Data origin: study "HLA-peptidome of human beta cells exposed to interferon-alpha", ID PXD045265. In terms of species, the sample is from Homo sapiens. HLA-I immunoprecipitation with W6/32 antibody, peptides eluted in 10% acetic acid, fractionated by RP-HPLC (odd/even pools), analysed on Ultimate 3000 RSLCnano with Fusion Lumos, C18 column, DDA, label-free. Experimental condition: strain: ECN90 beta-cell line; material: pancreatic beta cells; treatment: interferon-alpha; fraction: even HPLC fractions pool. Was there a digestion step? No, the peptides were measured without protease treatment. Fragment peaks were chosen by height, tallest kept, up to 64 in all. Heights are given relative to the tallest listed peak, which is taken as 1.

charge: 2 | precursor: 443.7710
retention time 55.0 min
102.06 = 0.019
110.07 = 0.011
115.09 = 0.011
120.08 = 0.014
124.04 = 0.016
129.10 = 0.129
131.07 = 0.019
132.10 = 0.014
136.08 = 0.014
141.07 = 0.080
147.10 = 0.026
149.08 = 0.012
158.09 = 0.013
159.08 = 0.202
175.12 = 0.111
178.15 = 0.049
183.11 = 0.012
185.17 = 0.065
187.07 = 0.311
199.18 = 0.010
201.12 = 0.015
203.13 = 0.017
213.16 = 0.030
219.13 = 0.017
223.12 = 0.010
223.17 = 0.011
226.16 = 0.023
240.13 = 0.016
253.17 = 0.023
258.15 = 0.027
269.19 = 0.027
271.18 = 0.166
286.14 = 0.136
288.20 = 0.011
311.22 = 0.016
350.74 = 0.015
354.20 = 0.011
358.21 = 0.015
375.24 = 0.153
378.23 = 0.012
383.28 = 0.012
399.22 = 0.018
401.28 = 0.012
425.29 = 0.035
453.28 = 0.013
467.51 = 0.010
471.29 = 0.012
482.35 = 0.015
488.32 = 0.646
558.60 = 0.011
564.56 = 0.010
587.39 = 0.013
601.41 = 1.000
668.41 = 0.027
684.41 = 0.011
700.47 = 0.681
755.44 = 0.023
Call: GEVLLRSI
Confidence: confident
Modifications: none
Chemical formula: C39H71N11O12
Error: -1.0 ppm
Explained intensity: 78%
Backbone bonds with an ion: 6 of 7
Protein: E3 ubiquitin-protein ligase MYCBP2 (MYCBP2, O75592)
Observed mass: 885.527 Da
Assignments: 132.10 is y1, 219.13 is y2, 375.24 is y3, 488.32 is y4, 601.41 is y5, 700.47 is y6, 350.74 is y6++, 187.07 is b2, 286.14 is b3, 399.22 is b4, 668.41 is b6, 755.44 is b7, 378.23 is b7++, 201.12 is y2-H2O, 358.21 is y3-NH3, 471.29 is y4-NH3, 159.08 is a2, 258.15 is a3, 185.17 is int(VL-CO), 213.16 is int(VL), 383.28 is int(LLR), 482.35 is int(VLLR), 102.06 is imm(E)